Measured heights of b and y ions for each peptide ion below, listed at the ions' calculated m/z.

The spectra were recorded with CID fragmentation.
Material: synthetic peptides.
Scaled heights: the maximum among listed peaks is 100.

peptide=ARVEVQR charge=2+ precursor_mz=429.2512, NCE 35
175.119 65 y(1)
228.146 32 b(2)
228.632 10 b(4)++
278.166 3 b(5)++
303.178 19 y(2)
315.682 6 y(5)++
327.214 10 b(3)
342.195 10 b(6)++
393.733 23 y(6)++
402.246 94 y(3)
456.257 71 b(4)
531.289 42 y(4)
555.325 55 b(5)
630.357 100 y(5)
683.383 84 b(6)

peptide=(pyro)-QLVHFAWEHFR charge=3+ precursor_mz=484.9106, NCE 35
175.119 9 y(1)
225.123 3 b(2)
230.127 37 y(3)++
294.648 6 y(4)++
322.187 54 y(2)
324.192 1 b(3)
387.688 37 y(5)++
423.206 46 y(6)++
433.221 28 b(7)++
459.246 100 y(3)
461.251 40 b(4)
496.741 51 y(7)++
497.743 31 b(8)++
565.270 96 y(8)++
566.272 43 b(9)++
588.289 55 y(4)
608.319 24 b(5)
614.804 10 y(9)++
639.806 3 b(10)++
671.346 7 y(10)++
679.356 63 b(6)
774.368 21 y(5)
845.405 10 y(6)
865.436 27 b(7)
992.474 3 y(7)
994.478 16 b(8)

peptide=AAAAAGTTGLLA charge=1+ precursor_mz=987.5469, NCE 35
514.262 2 b(7)
615.310 4 b(8)
632.361 4 y(7)
672.331 4 b(9)
703.398 4 y(8)
774.436 3 y(9)
785.415 46 b(10)
845.473 4 y(10)
898.499 100 b(11)
916.510 3 y(11)

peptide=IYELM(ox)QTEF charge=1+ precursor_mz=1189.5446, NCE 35
406.197 7 b(3)
519.281 3 b(4)
524.235 5 y(4)
666.317 18 b(5)
671.271 21 y(5)
784.355 14 y(6)
794.375 29 b(6)
895.423 39 b(7)
913.397 10 y(7)
1024.466 100 b(8)
1076.460 2 y(8)

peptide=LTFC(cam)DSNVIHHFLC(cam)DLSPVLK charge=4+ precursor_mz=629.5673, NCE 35
215.139 13 b(2)
456.318 13 y(4)
466.250 13 y(8)++
526.954 7 y(13)+++
543.350 27 y(5)
582.269 13 b(14)+++
620.612 33 b(15)+++
656.434 13 y(6)
664.855 13 y(11)++
718.687 60 y(18)+++
719.668 33 b(18)+++
724.297 7 b(6)
733.385 27 y(12)++
736.343 7 b(12)++
771.461 20 y(7)
789.927 40 y(13)++
792.885 7 b(13)++
801.393 100 y(20)+++
838.340 7 b(7)
839.461 13 y(14)++
930.414 13 b(15)++
931.492 20 y(8)
997.512 7 y(17)++

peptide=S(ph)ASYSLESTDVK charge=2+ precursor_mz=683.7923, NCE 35
239.043 14 b(2)
246.181 17 y(2)
326.075 24 b(3)
361.208 12 y(3)
439.727 2 y(8)++
462.256 23 y(4)
489.138 3 b(4)
521.259 4 y(9)++
549.288 63 y(5)
564.775 9 y(10)++
576.170 10 b(5)
600.293 4 y(11)++
678.330 5 y(6)
791.415 40 y(7)
818.297 11 b(7)
878.447 100 y(8)
905.329 3 b(8)
1006.377 3 b(9)
1041.510 52 y(9)
1121.403 12 b(10)
1128.542 21 y(10)
1220.472 9 b(11)

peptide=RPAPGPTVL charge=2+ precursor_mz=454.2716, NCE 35
132.102 2 y(1)
231.170 11 y(2)
254.161 34 b(2)
325.198 27 b(3)
339.190 7 b(7)++
388.724 100 b(8)++
429.271 2 y(4)
479.272 5 b(5)
583.345 27 y(6)
654.382 27 y(7)
677.373 30 b(7)
776.441 43 b(8)

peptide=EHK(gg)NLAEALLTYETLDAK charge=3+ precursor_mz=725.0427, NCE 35
218.150 3 y(2)
333.177 24 y(3)
446.261 14 y(4)
468.730 2 b(7)++
504.249 9 b(8)++
509.247 5 b(3)
527.277 2 y(9)++
547.309 22 y(5)
560.791 42 b(9)++
583.819 2 y(10)++
617.333 100 b(10)++
619.337 2 y(11)++
623.290 2 b(4)
667.857 87 b(11)++
676.351 29 y(6)
683.859 3 y(12)++
736.374 4 b(5)
749.388 29 b(12)++
775.919 1 y(14)++
807.411 3 b(6)
813.910 21 b(13)++
832.941 2 y(15)++
839.415 48 y(7)
864.434 34 b(14)++
920.976 90 b(15)++
936.453 3 b(7)
940.462 68 y(8)
954.010 2 y(16)++
978.489 19 b(16)++
1007.490 3 b(8)
1014.008 20 b(17)++
1022.539 1 y(17)++
1053.546 26 y(9)
1120.575 3 b(9)
1166.630 3 y(10)
1237.667 1 y(11)